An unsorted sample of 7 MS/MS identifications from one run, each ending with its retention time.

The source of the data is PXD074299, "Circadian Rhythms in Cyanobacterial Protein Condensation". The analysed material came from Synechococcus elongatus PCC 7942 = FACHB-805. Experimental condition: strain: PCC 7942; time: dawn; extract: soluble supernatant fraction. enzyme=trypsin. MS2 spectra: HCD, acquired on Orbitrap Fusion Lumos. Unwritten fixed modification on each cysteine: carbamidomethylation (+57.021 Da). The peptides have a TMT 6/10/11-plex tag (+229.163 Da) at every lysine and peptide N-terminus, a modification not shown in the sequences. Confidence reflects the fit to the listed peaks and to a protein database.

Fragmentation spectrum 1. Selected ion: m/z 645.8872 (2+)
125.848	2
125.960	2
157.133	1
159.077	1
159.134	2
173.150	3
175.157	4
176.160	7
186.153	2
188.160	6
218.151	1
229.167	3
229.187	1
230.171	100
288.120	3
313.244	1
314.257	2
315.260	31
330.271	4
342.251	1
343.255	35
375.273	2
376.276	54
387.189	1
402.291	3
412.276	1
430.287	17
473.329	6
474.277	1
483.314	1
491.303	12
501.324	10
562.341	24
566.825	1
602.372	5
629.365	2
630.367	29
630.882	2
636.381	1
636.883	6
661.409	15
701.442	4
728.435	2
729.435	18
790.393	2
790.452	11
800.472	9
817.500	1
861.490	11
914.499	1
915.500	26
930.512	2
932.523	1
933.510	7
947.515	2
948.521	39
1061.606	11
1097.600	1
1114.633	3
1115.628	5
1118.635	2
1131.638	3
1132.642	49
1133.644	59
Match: ISAEVADK [99%]
Peak assignments: 376.276 (y1); 491.303 (y2); 562.341 (y3); 661.409 (y4); 790.452 (y5); 861.490 (y6); 948.521 (y7); 343.255 (b1); 430.287 (b2); 501.324 (b3); 630.367 (b4); 729.435 (b5); 800.472 (b6); 915.500 (b7); 474.277 (y2-NH3); 930.512 (y7-H2O); 412.276 (b2-H2O); 483.314 (b3-H2O); 315.260 (a1); 402.291 (a2); 473.329 (a3); 602.372 (a4); 701.442 (a5); 636.883 (prec-H2O^2+); 159.077 (internal SA); 288.120 (internal SAE); 387.189 (internal SAEV); 230.171 (intact tag)
RT (min): 62.6

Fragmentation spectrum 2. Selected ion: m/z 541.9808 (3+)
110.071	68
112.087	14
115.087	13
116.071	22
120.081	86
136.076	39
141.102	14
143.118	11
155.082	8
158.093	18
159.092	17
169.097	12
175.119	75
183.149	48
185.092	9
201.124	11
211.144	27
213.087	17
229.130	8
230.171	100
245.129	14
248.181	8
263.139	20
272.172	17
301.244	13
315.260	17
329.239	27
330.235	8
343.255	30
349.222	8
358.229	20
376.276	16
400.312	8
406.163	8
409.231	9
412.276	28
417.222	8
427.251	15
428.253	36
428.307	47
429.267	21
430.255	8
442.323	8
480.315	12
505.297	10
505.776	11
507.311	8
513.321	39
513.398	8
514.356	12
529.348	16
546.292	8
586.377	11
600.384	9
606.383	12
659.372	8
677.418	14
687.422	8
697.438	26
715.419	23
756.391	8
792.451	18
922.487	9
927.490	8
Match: VLSGEPDPAVLAAR [99%]
Peak assignments: 175.119 (y1); 600.384 (y6); 697.438 (y7); 349.222 (y7^2+); 329.239 (b1); 442.323 (b2); 586.377 (b4); 715.419 (b5); 158.093 (y1-NH3); 229.130 (y2-NH3); 301.244 (a1); 687.422 (a5); 112.087 (imm R-NH3); 230.171 (intact tag)
RT (min): 72.0

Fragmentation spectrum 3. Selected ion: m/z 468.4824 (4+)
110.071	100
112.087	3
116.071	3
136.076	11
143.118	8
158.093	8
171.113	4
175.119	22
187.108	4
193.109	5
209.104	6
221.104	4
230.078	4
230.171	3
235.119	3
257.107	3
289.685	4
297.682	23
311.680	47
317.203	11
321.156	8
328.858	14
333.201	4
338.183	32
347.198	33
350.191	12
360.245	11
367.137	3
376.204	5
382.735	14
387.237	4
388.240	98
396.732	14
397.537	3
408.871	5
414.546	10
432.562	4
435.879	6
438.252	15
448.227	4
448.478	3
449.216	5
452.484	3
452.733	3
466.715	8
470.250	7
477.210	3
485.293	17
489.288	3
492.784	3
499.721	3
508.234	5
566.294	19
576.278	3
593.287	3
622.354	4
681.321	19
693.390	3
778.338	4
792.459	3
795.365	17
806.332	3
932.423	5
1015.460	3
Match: SAPHAVM[+15.9949]HNDVEYR [99%]
Peak assignments: 175.119 (y1); 338.183 (y2); 566.294 (y4); 681.321 (y5); 795.365 (y6); 932.423 (y7); 466.715 (y7^2+); 317.203 (b1); 388.240 (b2); 485.293 (b3); 622.354 (b4); 311.680 (b4^2+); 693.390 (b5); 347.198 (b5^2+); 792.459 (b6); 396.732 (b6^2+); 470.250 (b7^2+); 397.537 (b9^3+); 435.879 (b10^3+); 158.093 (y1-NH3); 321.156 (y2-NH3); 449.216 (y3-H2O); 778.338 (y6-NH3); 1015.460 (y8-CH4SO); 360.245 (a2); 452.484 (prec-CH4SO^4+); 143.118 (internal AV-CO); 171.113 (internal AV); 209.104 (internal HA); 230.078 (internal ND); 235.119 (internal PH); 367.137 (internal HND); 110.071 (imm H); 112.087 (imm R-NH3); 136.076 (imm Y); 230.171 (intact tag); 452.733 (prec-CH4SO^4+ isotope)
RT (min): 52.1

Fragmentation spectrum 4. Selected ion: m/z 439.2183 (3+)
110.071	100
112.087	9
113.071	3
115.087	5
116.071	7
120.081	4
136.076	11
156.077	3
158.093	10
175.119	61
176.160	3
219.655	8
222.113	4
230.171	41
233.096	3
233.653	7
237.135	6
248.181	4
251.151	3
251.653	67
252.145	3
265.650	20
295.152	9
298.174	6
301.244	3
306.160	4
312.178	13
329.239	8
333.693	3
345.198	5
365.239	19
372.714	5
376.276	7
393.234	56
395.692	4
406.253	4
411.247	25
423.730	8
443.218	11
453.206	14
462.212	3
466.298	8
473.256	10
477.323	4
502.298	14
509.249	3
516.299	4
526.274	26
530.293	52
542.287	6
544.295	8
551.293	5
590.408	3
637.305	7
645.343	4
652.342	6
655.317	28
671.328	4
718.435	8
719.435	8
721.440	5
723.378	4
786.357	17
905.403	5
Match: YHMEDVHR [99%]
Peak assignments: 175.119 (y1); 312.178 (y2); 411.247 (y3); 526.274 (y4); 655.317 (y5); 786.357 (y6); 462.212 (y7^2+); 393.234 (b1); 530.293 (b2); 265.650 (b2^2+); 395.692 (b4^2+); 905.403 (b5); 453.206 (b5^2+); 158.093 (y1-NH3); 295.152 (y2-NH3); 509.249 (y4-NH3); 637.305 (y5-H2O); 365.239 (a1); 502.298 (a2); 237.135 (internal VH); 110.071 (imm H); 112.087 (imm R-NH3); 136.076 (imm Y); 230.171 (intact tag)
RT (min): 53.9

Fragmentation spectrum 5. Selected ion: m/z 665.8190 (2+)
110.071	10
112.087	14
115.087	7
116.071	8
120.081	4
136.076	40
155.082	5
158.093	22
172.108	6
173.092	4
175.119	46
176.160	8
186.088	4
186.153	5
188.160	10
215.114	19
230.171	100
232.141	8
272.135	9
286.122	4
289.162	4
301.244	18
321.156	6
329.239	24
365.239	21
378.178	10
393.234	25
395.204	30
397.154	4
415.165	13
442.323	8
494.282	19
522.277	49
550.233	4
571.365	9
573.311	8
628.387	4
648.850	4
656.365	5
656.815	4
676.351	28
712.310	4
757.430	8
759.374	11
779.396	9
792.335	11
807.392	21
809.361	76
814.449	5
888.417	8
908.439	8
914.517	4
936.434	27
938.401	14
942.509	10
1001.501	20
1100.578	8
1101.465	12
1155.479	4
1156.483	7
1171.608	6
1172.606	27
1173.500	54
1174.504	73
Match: YEPGMEYGR [99%]
Peak assignments: 175.119 (y1); 232.141 (y2); 395.204 (y3); 712.310 (y6); 809.361 (y7); 938.401 (y8); 393.234 (b1); 522.277 (b2); 676.351 (b4); 807.392 (b5); 936.434 (b6); 158.093 (y1-NH3); 215.114 (y2-NH3); 378.178 (y3-NH3); 792.335 (y7-NH3); 365.239 (a1); 494.282 (a2); 779.396 (a5); 908.439 (a6); 656.815 (prec-H2O^2+); 155.082 (internal PG); 286.122 (internal PGM); 415.165 (internal EPGM); 112.087 (imm R-NH3); 136.076 (imm Y); 230.171 (intact tag)
RT (min): 61.1

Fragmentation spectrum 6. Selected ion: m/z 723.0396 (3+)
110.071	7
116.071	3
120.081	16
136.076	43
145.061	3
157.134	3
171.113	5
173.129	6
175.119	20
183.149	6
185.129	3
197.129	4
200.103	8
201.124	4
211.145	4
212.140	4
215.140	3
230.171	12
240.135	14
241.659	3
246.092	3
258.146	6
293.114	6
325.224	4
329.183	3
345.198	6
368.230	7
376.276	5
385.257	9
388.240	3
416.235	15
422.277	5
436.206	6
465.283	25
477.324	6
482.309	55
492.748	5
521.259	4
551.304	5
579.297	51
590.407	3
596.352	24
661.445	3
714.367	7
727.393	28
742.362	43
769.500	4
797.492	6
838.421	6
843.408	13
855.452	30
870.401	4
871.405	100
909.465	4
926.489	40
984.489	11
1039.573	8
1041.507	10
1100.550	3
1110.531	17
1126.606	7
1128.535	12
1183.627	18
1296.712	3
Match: DAYYEIGSLAQMNPPLR [99%]
Peak assignments: 175.119 (y1); 385.257 (y3); 482.309 (y4); 241.659 (y4^2+); 596.352 (y5); 727.393 (y6); 855.452 (y7); 926.489 (y8); 1039.573 (y9); 1126.606 (y10); 1183.627 (y11); 1296.712 (y12); 345.198 (b1); 416.235 (b2); 579.297 (b3); 742.362 (b4); 871.405 (b5); 984.489 (b6); 1041.507 (b7); 1128.535 (b8); 368.230 (y3-NH3); 465.283 (y4-NH3); 838.421 (y7-NH3); 909.465 (y8-NH3); 1110.531 (b8-H2O); 388.240 (a2); 551.304 (a3); 714.367 (a4); 843.408 (a5); 1100.550 (a8); 145.061 (internal GS); 157.134 (internal LA-CO); 171.113 (internal IG); 173.129 (internal SL-CO); 183.149 (internal PL-CO); 185.129 (internal LA); 200.103 (internal AQ); 201.124 (internal SL); 211.145 (internal PL); 240.135 (internal IGS-H2O); 246.092 (internal MN); 258.146 (internal IGS); 293.114 (internal YE); 329.183 (internal GSLA); 136.076 (imm Y); 230.171 (intact tag)
RT (min): 82.3

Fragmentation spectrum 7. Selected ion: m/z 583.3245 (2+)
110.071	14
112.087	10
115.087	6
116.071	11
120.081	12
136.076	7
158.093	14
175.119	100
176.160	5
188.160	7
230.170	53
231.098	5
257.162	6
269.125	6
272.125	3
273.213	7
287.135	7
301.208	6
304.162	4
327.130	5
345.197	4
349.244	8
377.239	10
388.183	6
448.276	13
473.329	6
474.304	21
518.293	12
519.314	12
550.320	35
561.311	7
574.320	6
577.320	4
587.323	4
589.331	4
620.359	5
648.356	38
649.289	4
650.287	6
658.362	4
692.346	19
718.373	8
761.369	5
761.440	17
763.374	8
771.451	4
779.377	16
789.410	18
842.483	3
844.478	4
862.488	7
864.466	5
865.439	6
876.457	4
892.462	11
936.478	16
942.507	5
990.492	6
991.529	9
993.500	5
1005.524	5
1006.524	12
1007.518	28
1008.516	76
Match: FAAELTER [99%]
Peak assignments: 175.119 (y1); 304.162 (y2); 518.293 (y4); 718.373 (y6); 789.410 (y7); 377.239 (b1); 448.276 (b2); 519.314 (b3); 648.356 (b4); 761.440 (b5); 862.488 (b6); 991.529 (b7); 158.093 (y1-NH3); 287.135 (y2-NH3); 388.183 (y3-NH3); 844.478 (b6-H2O); 349.244 (a1); 620.359 (a4); 574.320 (prec-H2O^2+); 272.125 (internal AAE); 112.087 (imm R-NH3); 120.081 (imm F); 230.170 (intact tag)
RT (min): 67.8